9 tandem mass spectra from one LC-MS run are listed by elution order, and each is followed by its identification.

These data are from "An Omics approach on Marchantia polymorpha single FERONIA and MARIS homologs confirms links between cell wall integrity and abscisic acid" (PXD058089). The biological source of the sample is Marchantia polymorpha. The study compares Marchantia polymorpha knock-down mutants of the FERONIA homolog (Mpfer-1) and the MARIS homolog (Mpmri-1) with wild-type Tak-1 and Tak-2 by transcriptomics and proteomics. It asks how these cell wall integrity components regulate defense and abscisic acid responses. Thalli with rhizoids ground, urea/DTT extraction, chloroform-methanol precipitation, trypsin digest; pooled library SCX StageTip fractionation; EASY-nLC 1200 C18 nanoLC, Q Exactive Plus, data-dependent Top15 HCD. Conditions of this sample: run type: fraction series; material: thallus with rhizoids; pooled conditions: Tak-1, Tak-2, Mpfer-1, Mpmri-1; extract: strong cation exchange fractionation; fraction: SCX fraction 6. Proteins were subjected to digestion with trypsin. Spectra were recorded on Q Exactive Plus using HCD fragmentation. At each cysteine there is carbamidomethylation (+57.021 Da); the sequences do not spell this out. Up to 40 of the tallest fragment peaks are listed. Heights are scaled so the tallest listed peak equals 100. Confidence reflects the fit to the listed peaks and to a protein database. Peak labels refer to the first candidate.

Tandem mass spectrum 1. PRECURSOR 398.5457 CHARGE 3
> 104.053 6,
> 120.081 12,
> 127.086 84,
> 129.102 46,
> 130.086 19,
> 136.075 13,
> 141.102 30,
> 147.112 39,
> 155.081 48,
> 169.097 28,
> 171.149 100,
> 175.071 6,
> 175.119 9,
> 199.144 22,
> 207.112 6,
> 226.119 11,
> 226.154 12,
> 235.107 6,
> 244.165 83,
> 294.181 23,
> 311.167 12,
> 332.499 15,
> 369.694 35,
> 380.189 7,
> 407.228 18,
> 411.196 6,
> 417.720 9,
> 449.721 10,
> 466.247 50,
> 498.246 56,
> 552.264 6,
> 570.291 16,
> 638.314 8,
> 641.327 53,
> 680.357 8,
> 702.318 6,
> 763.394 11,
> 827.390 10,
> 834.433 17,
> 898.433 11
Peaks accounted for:
104.053: imm M
120.081: imm F
129.102: y1-H2O
130.086: y1-NH3
147.112: y1
171.149: a2
199.144: b2
294.181: y2
332.499: y8³⁺
417.720: y7-CH4SO²⁺
449.721: y7²⁺
466.247: y8-CH4SO²⁺
498.246: y8²⁺
552.264: y4
680.357: y5
763.394: y6-CH4SO
827.390: y6
834.433: y7-CH4SO
898.433: y7
Sequence: VVPAM[Oxidation]KEEFK
Posterior probability: 99%
Chemical formula: C54H88N12O16S; Bond coverage: 7 of 9; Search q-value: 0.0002; From protein: Large ribosomal subunit protein uL5c (AXG93_3256s1100, A0A176VLP2); Location: 96-105; Measured neutral mass: 1192.615 Da
Apparently also in the isolation window: GPAYYPK (2+), giving b2 155.081, b3 226.119, y2 244.165, y3 407.228, y4 570.291, y5 641.327

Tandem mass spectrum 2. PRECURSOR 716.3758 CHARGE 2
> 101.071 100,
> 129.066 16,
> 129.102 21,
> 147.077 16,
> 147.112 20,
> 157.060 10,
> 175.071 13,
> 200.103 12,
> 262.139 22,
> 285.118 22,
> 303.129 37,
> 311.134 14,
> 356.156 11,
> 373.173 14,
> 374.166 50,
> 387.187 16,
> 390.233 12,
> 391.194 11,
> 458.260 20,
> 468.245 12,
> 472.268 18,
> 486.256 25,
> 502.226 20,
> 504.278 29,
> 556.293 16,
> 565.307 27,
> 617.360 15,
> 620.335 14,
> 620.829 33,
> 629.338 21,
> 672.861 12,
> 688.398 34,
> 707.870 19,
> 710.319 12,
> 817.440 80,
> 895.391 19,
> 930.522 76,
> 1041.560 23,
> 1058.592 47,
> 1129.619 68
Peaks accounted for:
101.071: imm Q
129.102: y1-H2O
147.077: a2
147.112: y1
157.060: b2-H2O
175.071: b2
200.103: QA internal
262.139: y2
285.118: b3-H2O
303.129: b3
356.156: b4-H2O
374.166: b4
390.233: y3
502.226: b5
504.278: y4
565.307: y10²⁺
617.360: y5
620.335: y11-H2O²⁺
620.829: y11-NH3²⁺
629.338: y11²⁺
672.861: y12²⁺
688.398: y6
707.870: prec-NH3²⁺
817.440: y7
930.522: y8
1041.560: y9-NH3
1058.592: y9
1129.619: y10
Sequence: SSQAQIEALNKDK
Posterior probability: 99%
Chemical formula: C59H102N18O23; Bond coverage: 12 of 12; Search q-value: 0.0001; From protein: C2 domain-containing protein (AXG93_879s1070, A0A176WS12); Location: 1157-1169; Measured neutral mass: 1430.737 Da

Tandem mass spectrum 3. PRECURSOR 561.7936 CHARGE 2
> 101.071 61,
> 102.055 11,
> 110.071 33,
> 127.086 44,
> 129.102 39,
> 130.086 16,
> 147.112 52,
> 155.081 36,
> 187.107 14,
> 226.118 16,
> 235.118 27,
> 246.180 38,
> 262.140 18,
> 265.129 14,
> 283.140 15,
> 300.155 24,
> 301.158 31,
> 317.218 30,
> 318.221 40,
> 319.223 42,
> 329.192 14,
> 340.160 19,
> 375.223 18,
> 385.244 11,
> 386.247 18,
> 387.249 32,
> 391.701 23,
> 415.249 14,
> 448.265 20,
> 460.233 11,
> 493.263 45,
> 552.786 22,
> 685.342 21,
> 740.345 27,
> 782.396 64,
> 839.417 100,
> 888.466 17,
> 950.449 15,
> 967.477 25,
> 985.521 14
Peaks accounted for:
110.071: imm H
129.102: y1-H2O
130.086: y1-NH3
147.112: y1
235.118: b2
246.180: y2
493.263: y9²⁺
552.786: prec-H2O²⁺
888.466: y8
985.521: y9
Sequence: HPPTDLTDVK
Posterior probability: 90%
Chemical formula: C49H79N13O17; Bond coverage: 4 of 9; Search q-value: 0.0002; Measured neutral mass: 1121.573 Da
Apparently also in the isolation window: GPQGPPQMGPR (2+), giving b2 155.081, b3 283.140, y3 329.192, b4 340.160, y4 460.233, y6 685.342, y7 782.396, y8 839.417, y9 967.477

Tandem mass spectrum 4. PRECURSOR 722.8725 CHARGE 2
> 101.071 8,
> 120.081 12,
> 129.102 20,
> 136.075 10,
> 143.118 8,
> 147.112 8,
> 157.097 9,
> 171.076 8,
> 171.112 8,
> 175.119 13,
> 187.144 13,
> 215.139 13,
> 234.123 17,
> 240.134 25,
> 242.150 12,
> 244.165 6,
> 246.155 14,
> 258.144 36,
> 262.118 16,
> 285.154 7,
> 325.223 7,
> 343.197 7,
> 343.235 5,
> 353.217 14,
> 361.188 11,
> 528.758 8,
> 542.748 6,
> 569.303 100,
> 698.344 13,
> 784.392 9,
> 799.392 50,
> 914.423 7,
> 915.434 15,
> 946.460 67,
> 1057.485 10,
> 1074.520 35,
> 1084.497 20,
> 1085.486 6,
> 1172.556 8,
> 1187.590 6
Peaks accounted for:
101.071: imm Q
120.081: imm F
129.102: a2
157.097: b2
175.119: y1
187.144: TL-CO internal
215.139: TL internal
240.134: b3-H2O
242.150: LQ internal
246.155: y2
258.144: b3
343.197: TLQ internal
353.217: b4-H2O
528.758: y9-H2O²⁺
569.303: y5
698.344: y6
799.392: y7
946.460: y8
1057.485: y9-NH3
1074.520: y9
Sequence: GVTLQFTEPPEAR
Posterior probability: 99%
Chemical formula: C64H101N17O21; Bond coverage: 9 of 12; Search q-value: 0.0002; Measured neutral mass: 1443.730 Da

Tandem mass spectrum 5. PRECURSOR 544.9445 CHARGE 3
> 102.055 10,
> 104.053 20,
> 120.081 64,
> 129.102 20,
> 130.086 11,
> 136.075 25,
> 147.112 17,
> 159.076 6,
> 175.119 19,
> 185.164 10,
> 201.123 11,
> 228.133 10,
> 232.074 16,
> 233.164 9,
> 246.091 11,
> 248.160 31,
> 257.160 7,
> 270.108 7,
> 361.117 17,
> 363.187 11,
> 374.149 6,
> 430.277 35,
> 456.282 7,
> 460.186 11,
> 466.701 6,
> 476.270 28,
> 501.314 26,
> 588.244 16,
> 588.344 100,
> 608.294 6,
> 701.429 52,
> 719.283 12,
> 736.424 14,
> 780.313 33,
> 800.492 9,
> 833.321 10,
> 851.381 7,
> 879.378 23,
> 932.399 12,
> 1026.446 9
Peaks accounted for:
102.055: imm E
104.053: imm M
159.076: SA internal
175.119: y1
201.123: LS internal
228.133: VQ internal
232.074: b2
246.091: MN internal
257.160: y2-NH3
361.117: b3
374.149: QMN internal
430.277: y4
460.186: b4
501.314: y5
588.244: b5
588.344: y6
701.429: y7
719.283: b6
800.492: y8
833.321: b7
932.399: b8
Sequence: ACEVQMNVLSAGVVR
Posterior probability: 99%
Chemical formula: C67H117N21O22S2; Bond coverage: 11 of 14; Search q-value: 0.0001; From protein: PrpF protein (Mp_3g18680, A0AAF6B2A2); Location: 409-423; Measured neutral mass: 1631.812 Da

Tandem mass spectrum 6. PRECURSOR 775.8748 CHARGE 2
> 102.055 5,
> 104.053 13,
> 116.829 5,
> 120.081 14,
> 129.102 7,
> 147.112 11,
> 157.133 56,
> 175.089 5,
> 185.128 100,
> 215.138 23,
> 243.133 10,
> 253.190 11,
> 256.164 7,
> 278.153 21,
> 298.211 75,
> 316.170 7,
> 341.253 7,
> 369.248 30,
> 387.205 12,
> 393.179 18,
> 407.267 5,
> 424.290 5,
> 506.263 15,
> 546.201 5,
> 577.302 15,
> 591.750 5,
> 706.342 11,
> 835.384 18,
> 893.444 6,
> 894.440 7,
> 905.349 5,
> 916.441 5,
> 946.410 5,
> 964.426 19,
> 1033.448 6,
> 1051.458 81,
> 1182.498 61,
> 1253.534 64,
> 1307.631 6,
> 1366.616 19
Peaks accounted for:
102.055: imm E
104.053: imm M
129.102: y1-H2O
147.112: y1
157.133: a2
185.128: b2
278.153: y2
298.211: b3
316.170: LAM internal
341.253: a4
369.248: b4
393.179: y3
506.263: y4
577.302: y5
591.750: y10²⁺
706.342: y6
835.384: y7
946.410: y8-H2O
964.426: y8
1033.448: y9-H2O
1051.458: y9
1182.498: y10
1253.534: y11
1366.616: y12
Sequence: ALLAMSEEEALDMK
Posterior probability: 99%
Chemical formula: C65H111N15O24S2; Bond coverage: 12 of 13; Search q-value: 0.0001; From protein: glycine--tRNA ligase (AXG93_2852s1130, A0A176WKK4); Location: 479-492; Measured neutral mass: 1549.735 Da

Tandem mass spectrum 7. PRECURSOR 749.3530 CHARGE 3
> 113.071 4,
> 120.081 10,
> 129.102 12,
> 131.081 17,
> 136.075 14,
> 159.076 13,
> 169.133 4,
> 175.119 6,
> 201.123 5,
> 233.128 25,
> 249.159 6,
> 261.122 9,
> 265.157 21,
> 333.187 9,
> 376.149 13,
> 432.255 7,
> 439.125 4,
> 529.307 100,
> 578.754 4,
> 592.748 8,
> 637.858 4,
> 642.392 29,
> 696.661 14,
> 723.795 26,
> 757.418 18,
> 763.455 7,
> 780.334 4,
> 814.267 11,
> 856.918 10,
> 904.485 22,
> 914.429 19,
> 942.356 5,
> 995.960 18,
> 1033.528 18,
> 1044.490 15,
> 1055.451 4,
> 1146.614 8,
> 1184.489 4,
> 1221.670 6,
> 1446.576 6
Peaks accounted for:
120.081: imm F
131.081: a2
136.075: imm Y
159.076: b2
175.119: y1
233.128: PY-CO internal
261.122: PY internal
265.157: y5²⁺
333.187: y3
376.149: PYD internal
432.255: y4
439.125: YDC internal
529.307: y5
637.858: y11²⁺
642.392: y6
696.661: y17³⁺
757.418: y7
814.267: PYDCYD internal
856.918: y14²⁺
904.485: y8
914.429: y15²⁺
995.960: y16²⁺
1033.528: y9
1044.490: y17²⁺
1146.614: y10
Sequence: ASPYDCYDKLEFDIPVGTR
Posterior probability: 99%
Chemical formula: C100H148N24O33S; Bond coverage: 14 of 18; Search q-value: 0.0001; From protein: NADH dehydrogenase [ubiquinone] iron-sulfur protein 2 (AXG93_3036s1170, A0A176W783); Location: 310-328; Measured neutral mass: 2245.037 Da

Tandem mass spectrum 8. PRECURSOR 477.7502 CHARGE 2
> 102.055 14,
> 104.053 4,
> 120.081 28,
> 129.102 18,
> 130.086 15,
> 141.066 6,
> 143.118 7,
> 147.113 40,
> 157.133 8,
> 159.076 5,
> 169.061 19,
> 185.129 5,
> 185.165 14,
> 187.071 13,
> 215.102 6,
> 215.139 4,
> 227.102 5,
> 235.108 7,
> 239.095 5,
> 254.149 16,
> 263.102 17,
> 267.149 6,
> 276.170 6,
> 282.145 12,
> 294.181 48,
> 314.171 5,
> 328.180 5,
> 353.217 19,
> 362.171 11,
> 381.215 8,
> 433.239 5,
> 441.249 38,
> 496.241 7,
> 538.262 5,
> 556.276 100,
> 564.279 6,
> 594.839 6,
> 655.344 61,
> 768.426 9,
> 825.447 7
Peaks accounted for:
102.055: a1
120.081: imm F
129.102: y1-H2O
130.086: y1-NH3
147.113: y1
159.076: a2
169.061: b2-H2O
187.071: b2
215.102: VD internal
235.108: DF-CO internal
263.102: DF internal
276.170: y2-H2O
282.145: b3-H2O
294.181: y2
362.171: VDF internal
381.215: b4-H2O
441.249: y3
496.241: b5-H2O
538.262: y4-H2O
556.276: y4
655.344: y5
768.426: y6
825.447: y7
Sequence: EGLVDFFK
Posterior probability: 99%
Chemical formula: C46H67N9O13; Bond coverage: 7 of 7; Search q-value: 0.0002; From protein: Dymeclin (AXG93_786s1000, A0A176WKD3); Location: 1225-1232; Measured neutral mass: 953.486 Da

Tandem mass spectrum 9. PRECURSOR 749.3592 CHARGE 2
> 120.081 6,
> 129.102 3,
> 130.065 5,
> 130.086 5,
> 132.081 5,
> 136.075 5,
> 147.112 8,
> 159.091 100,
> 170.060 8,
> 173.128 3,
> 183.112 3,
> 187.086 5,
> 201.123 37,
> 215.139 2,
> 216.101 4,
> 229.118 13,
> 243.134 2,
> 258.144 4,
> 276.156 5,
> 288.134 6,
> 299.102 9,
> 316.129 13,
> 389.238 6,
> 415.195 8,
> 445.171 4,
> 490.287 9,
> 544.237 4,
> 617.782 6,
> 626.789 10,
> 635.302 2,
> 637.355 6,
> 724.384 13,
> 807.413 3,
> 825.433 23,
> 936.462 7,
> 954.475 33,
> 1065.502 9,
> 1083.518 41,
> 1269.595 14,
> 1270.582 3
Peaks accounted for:
120.081: imm F
129.102: y1-H2O
130.086: y1-NH3
147.112: y1
159.091: imm W
201.123: a2
215.139: TL internal
229.118: b2
243.134: LE internal
258.144: y2-H2O
276.156: y2
288.134: WE-CO internal
316.129: WE internal
389.238: y3
415.195: b3
445.171: WEE internal
490.287: y4
544.237: b4
626.789: y10-NH3²⁺
635.302: y10²⁺
637.355: y5
724.384: y6
825.433: y7
936.462: y8-H2O
954.475: y8
1065.502: y9-H2O
1083.518: y9
1269.595: y10
Sequence: DLWEETSFTLEK
Posterior probability: 99%
Chemical formula: C68H100N14O24; Bond coverage: 10 of 11; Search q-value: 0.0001; From protein: phosphoribosylformylglycinamidine synthase (AXG93_2015s1190, A0A176W4C9); Location: 1115-1126; Measured neutral mass: 1496.704 Da